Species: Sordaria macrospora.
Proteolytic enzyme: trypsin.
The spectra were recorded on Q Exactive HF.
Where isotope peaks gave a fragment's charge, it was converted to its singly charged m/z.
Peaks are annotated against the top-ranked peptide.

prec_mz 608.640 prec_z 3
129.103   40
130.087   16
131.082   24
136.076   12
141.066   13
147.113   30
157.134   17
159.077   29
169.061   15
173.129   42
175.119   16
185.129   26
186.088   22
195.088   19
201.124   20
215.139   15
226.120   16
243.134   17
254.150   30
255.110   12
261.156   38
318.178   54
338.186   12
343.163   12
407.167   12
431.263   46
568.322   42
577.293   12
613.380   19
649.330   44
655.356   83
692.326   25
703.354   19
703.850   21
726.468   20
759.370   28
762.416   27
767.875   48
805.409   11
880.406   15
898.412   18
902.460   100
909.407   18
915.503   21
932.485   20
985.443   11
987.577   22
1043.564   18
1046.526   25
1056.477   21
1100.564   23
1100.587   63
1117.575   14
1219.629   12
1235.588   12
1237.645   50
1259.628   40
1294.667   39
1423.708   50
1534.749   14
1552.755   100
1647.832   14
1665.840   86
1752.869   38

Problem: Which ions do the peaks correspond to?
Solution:
1552.755  y15
1665.840  y16
655.356  y6
1100.587  y11
318.178  y3
1237.645  y12
1423.708  y14
767.875  y15-H2O++
431.263  y4
173.129  SI-CO internal
568.322  y5
129.103  y1-H2O
1294.667  y13
1752.869  y17
261.156  y2
147.113  y1
254.150  b3-H2O
159.077  b2
131.082  y2++
186.088  GGA internal
703.850  y14-NH3++
915.503  y8
1056.477  b11
201.124  SI internal
195.088  GH internal
703.354  y14-H2O++
909.407  b10
1043.564  y10
243.134  IE internal
130.087  y1-NH3
215.139  IE-CO internal
1647.832  y16-H2O
1534.749  y15-H2O
141.066  b2-H2O
1219.629  y12-H2O
338.186  ISH internal

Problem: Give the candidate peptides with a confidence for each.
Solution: ASIEEGHGGAFISHLGNK
Probability: 0.99
Competing matches: n/a